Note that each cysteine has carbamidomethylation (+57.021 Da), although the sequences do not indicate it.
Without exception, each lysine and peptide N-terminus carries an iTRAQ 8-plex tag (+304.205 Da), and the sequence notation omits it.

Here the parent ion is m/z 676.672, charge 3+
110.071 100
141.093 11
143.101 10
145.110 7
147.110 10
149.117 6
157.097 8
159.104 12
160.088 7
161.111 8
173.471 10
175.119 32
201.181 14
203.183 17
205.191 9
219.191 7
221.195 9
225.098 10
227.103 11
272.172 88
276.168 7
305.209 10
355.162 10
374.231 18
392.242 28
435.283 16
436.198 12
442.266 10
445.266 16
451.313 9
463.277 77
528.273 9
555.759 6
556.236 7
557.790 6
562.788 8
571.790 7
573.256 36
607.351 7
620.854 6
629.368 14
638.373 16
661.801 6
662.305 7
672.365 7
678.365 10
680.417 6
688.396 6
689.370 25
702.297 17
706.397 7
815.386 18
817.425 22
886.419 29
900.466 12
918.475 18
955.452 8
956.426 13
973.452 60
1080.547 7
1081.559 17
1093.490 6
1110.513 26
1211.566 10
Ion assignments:
- 175.119: y1
- 276.168: y2
- 436.198: y3
- 573.256: y4
- 702.297: y5
- 815.386: y6
- 886.419: y7
- 973.452: y8
- 1110.513: y9
- 555.759: y9(2+)
- 1211.566: y10
- 392.242: b1
- 463.277: b2
- 689.370: b4
- 817.425: b5
- 918.475: b6
- 528.273: b7(2+)
- 571.790: b8(2+)
- 556.236: y4-17
- 955.452: y8-18
- 956.426: y8-17
- 1093.490: y9-17
- 661.801: y11-17(2+)
- 445.266: b2-18
- 900.466: b6-18
- 562.788: b8-18(2+)
- 435.283: a2
- 225.098: int(HS)
- 227.103: int(PE)
- 355.162: int(PEQ)
- 110.071: H immonium
- 662.305: y11-17(2+) isotope
Match: SAPEQTHSALEHCTR
Chance of being right: 0.90
Calculated mass: 2026.9797 Da
Intensity explained: 63%
Bond coverage: 13 of 14
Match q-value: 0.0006
Specificity: one end was not made by the enzyme

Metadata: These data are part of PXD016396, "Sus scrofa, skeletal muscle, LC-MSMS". The sample analysed here came from Sus scrofa domesticus. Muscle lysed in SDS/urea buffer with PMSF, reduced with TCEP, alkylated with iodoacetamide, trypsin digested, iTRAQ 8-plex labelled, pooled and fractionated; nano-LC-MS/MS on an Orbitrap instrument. Recorded for this sample: run type: fraction series; strain: Duroc x Landrace x Large White crossbred; material: longissimus dorsi skeletal muscle; multiplexed diets: control (1.31% lysine), lysine deficiency (0.83% lysine), lysine rescue, pooled reference; fraction: 8. The sample was digested using trypsin. Fragment spectra were generated by HCD and measured on Orbitrap Fusion.